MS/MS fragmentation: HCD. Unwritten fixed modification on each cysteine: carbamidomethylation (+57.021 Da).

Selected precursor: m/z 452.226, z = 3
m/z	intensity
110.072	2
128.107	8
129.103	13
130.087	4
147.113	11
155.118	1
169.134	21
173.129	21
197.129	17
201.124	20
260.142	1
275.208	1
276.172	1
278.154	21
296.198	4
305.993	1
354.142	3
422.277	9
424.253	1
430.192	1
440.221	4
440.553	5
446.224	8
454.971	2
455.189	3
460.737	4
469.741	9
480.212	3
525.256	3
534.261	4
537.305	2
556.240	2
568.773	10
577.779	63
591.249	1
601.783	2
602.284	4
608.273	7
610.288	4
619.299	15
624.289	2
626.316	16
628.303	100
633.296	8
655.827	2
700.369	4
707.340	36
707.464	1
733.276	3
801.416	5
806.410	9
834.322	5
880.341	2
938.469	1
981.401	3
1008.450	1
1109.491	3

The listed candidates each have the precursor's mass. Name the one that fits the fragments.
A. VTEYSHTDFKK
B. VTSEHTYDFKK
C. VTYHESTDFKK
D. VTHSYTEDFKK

(B)
Compare the matched b and y ions: 7 for A, 12 for B, 7 for C and 7 for D.

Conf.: 99%
Peak annotations: 110.072 (H immonium) | 129.103 (y_1-H2O) | 130.087 (y_1-NH3) | 147.113 (y_1) | 173.129 (a_2) | 201.124 (b_2) | 275.208 (y_2) | 276.172 (int. FK) | 354.142 (int. SEH) | 422.277 (y_3) | 446.224 (prec-H2O^3) | 455.189 (int. TSEH) | 460.737 (y_7-H2O^2) | 469.741 (y_7^2) | 525.256 (y_8-H2O^2) | 534.261 (y_8^2) | 537.305 (y_4) | 568.773 (y_9-H2O^2) | 577.779 (y_9^2) | 619.299 (y_10-H2O^2) | 628.303 (y_10^2) | 700.369 (y_5) | 801.416 (y_6) | 938.469 (y_7)